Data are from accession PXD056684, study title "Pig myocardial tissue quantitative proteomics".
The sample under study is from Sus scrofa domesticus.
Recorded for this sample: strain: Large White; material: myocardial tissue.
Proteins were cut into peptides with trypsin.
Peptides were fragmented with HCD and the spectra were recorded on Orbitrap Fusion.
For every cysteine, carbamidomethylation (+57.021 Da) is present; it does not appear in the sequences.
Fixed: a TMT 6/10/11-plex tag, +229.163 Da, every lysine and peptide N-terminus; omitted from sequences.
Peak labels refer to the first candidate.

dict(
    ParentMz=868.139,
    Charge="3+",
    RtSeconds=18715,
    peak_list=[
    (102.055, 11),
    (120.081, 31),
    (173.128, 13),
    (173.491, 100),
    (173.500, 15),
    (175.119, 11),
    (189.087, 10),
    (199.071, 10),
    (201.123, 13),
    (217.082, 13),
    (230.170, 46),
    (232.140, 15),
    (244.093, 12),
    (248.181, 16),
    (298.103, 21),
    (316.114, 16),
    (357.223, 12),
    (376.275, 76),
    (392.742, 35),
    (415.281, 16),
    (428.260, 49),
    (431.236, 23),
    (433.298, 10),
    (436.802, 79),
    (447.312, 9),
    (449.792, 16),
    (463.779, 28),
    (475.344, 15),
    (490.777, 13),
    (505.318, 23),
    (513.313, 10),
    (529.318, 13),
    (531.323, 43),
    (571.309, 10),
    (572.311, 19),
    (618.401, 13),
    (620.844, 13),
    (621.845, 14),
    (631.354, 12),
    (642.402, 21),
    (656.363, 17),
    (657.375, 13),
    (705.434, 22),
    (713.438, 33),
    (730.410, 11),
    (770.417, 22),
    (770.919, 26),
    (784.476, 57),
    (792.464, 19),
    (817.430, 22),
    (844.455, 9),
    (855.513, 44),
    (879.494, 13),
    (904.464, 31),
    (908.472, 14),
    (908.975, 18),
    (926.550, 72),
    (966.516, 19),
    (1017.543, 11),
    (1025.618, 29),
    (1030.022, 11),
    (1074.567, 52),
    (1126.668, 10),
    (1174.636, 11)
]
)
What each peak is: 175.119: y1 +R, 232.140: y2 +G, 431.236: y4 +AQ, 631.354: y6 +TV, 817.430: y7 +W, 904.464: y8 +S, 1017.543: y9 +L, 1074.567: y10 +G, 529.318: b3 +LGE, 642.402: b4 +L, 713.438: b5 +A, 784.476: b6 +A, 855.513: b7 +A, 926.550: b8 +A, 1025.618: b9 +V, 1126.668: b10 +T, 102.055: immonium E, 230.170: tag ion
Match: LGELAAAAVTSDTVGLSWTVAQGR [0.99]
Molecular formula: C111[13C]4H189N30[15N]O37
Monoisotopic mass: 2601.3965 Da
Bond coverage: 16 of 23